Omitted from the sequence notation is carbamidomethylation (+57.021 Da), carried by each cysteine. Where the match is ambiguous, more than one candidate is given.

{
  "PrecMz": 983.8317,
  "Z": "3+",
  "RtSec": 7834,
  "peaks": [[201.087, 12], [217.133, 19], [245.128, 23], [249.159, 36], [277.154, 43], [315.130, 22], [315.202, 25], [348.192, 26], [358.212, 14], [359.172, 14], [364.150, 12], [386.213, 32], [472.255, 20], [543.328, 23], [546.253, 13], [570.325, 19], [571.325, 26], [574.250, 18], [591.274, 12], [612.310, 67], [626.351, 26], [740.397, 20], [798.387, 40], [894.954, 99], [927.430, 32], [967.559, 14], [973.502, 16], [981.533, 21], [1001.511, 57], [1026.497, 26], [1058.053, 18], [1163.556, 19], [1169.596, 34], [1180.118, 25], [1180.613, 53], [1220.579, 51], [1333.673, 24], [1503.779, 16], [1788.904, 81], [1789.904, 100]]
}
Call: IYAENPFLGGVPSTGLLGHVEWPEGPGR (0.99)
Chemical formula: C136H201N35O39
Mass error: -3.0 ppm
Bonds covered: 15 of 27
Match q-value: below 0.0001
Protein: Pyruvate carboxylase subunit A (B9G79_01630, A0A1Z3N4F2)
Protein positions: 340-367
Species: Bdellovibrio bacteriovorus
Ions assigned:
1789.90,y17 13C
894.95,y17(2+)
1788.90,y17
612.31,y6
1001.51,y20(2+)
1180.61,y23(2+) 13C
1220.58,y11
277.15,b2
798.39,y7
249.16,a2
1169.60,b22(2+)
386.21,y4
927.43,y8
571.33,int PFLGGV
348.19,b3
1026.50,y9
1180.12,y23(2+)
1333.67,y12
245.13,int PF
315.13,int AEN
472.26,int NPFL
1163.56,y10
217.13,int PF-CO
1058.05,y21(2+)
574.25,b5-NH3
1503.78,y14
359.17,int NPF
358.21,int PFL
201.09,int AE
591.27,b5
364.15,int YAE

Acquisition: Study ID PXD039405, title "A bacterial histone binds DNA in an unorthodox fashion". Sample conditions: organism: Bdellovibrio bacteriovorus; material: cells; extract: whole cell extract; method: Q Exactive, HCD, 120 min gradient. Digestion enzyme: trypsin. Fragmentation method: HCD.